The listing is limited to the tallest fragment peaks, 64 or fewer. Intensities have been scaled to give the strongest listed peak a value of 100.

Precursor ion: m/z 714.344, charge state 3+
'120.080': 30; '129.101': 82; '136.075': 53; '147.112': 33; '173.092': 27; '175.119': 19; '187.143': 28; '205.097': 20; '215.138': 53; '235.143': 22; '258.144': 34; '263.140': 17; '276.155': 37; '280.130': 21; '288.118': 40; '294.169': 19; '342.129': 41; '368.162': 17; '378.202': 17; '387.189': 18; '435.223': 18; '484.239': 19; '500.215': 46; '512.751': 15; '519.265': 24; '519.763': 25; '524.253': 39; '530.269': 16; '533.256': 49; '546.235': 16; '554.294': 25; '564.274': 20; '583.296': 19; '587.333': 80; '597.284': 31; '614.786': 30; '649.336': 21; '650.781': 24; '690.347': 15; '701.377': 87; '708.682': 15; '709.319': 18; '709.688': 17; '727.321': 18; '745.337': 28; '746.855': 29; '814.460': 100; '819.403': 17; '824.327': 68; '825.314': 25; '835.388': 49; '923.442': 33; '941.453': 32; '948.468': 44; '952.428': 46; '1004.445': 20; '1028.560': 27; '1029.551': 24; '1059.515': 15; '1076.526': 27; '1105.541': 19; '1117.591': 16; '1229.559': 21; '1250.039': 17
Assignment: MREEYDKIQIADLMEEK [very strong]
Elemental formula: C91H149N23O32S2 | Calculated monoisotopic mass: 2140.0180 Da | Intensity explained: 35% | Bonds covered: 9 of 16 | From protein: Gamma-interferon-inducible protein 16 (IFI16, Q16666) | Species: Homo sapiens | Precursor neutral mass: 2140.010 Da
Fragment matches:
'120.080': 30 [n/a]; '129.101': 82 [y1-H2O+]; '136.075': 53 [imm. Y]; '147.112': 33 [y1+]; '173.092': 27 [n/a]; '175.119': 19 [n/a]; '187.143': 28 [n/a]; '205.097': 20 [n/a]; '215.138': 53 [n/a]; '235.143': 22 [n/a]; '258.144': 34 [y2-H2O+]; '263.140': 17 [n/a]; '276.155': 37 [y2+]; '280.130': 21 [n/a]; '288.118': 40 [n/a]; '294.169': 19 [n/a]; '342.129': 41 [n/a]; '368.162': 17 [n/a]; '378.202': 17 [n/a]; '387.189': 18 [y3-H2O+]; '435.223': 18 [n/a]; '484.239': 19 [n/a]; '500.215': 46 [n/a]; '512.751': 15 [n/a]; '519.265': 24 [n/a]; '519.763': 25 [n/a]; '524.253': 39 [b8-H2O++]; '530.269': 16 [n/a]; '533.256': 49 [b8++]; '546.235': 16 [b4+]; '554.294': 25 [n/a]; '564.274': 20 [n/a]; '583.296': 19 [n/a]; '587.333': 80 [n/a]; '597.284': 31 [b9++]; '614.786': 30 [n/a]; '649.336': 21 [n/a]; '650.781': 24 [n/a]; '690.347': 15 [n/a]; '701.377': 87 [n/a]; '708.682': 15 [precursor-NH3+++]; '709.319': 18 [n/a]; '709.688': 17 [n/a]; '727.321': 18 [n/a]; '745.337': 28 [n/a]; '746.855': 29 [b12++]; '814.460': 100 [n/a]; '819.403': 17 [n/a]; '824.327': 68 [b6+]; '825.314': 25 [n/a]; '835.388': 49 [y7+]; '923.442': 33 [n/a]; '941.453': 32 [n/a]; '948.468': 44 [y8+]; '952.428': 46 [b7+]; '1004.445': 20 [n/a]; '1028.560': 27 [n/a]; '1029.551': 24 [n/a]; '1059.515': 15 [y9-NH3+]; '1076.526': 27 [y9+]; '1105.541': 19 [n/a]; '1117.591': 16 [n/a]; '1229.559': 21 [n/a]; '1250.039': 17 [n/a]

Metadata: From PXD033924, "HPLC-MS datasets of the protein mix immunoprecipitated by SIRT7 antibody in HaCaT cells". The sample analysed here came from Homo sapiens. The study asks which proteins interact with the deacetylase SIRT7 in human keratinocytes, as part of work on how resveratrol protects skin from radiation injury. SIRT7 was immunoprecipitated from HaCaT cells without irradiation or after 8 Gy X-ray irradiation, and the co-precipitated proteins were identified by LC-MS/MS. Experimental condition: strain: HaCaT; material: keratinocyte cell lysate; medium: DMEM with 10% fetal bovine serum. Protease used: trypsin. Tandem mass spectra were obtained on Orbitrap Fusion by means of HCD fragmentation.